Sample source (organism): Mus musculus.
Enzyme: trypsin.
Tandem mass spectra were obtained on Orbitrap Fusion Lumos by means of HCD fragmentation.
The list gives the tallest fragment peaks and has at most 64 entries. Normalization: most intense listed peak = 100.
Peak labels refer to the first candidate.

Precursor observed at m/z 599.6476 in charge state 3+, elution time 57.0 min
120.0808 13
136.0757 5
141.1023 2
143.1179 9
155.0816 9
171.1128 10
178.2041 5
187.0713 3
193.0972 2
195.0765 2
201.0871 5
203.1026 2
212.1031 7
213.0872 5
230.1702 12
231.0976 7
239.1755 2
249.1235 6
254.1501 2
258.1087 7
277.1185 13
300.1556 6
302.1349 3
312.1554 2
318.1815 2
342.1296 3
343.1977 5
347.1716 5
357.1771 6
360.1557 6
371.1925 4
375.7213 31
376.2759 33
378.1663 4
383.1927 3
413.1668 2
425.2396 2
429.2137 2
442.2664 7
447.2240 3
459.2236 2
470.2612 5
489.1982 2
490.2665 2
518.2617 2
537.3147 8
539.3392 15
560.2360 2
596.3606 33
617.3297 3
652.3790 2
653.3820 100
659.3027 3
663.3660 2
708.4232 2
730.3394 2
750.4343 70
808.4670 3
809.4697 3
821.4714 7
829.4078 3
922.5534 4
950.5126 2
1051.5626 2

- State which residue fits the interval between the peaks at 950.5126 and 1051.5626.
  Taking the difference yields 101.0500, in agreement with threonine (T), residue mass 101.0477.

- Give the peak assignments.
  y1 +K[TMT6plex]: 376.2759
y2 +Y: 539.3392
y3 +G: 596.3606
y4 +G: 653.3820
y5 +P: 750.4343
y5++: 375.7213
y6 +A: 821.4714
y7 +E: 950.5126
y8 +T: 1051.5626
b2 +VA: 171.1128
b3 +E: 300.1556
b4 +G: 357.1771
b5 +I: 470.2612
b6 +F: 617.3297
b8-H2O: 829.4078
a2: 143.1179
a5: 442.2664
int. PG: 155.0816
int. EG: 187.0713
int. AE: 201.0871
int. ET-CO: 203.1026
int. PGG: 212.1031
int. ET-H2O: 213.0872
int. ET: 231.0976
int. FE-CO: 249.1235
int. AEG: 258.1087
int. FE: 277.1185
int. TEA: 302.1349
int. GIF: 318.1815
int. FET-H2O: 360.1557
int. AEGI: 371.1925
int. FET: 378.1663
int. EGIF: 447.2240
imm F: 120.0808
imm Y: 136.0757
cleaved tag: 230.1702

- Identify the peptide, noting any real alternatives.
  VAEGIFETEAPGGYK[TMT6plex] - very strong

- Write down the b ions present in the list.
  b2, b3, b4, b5 and b6.

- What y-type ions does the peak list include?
  y1, y2, y3, y4, y5, y6, y7 and y8.

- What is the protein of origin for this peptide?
  Glyoxalase domain-containing protein 4 (Glod4, Q9CPV4), residues 110 to 124.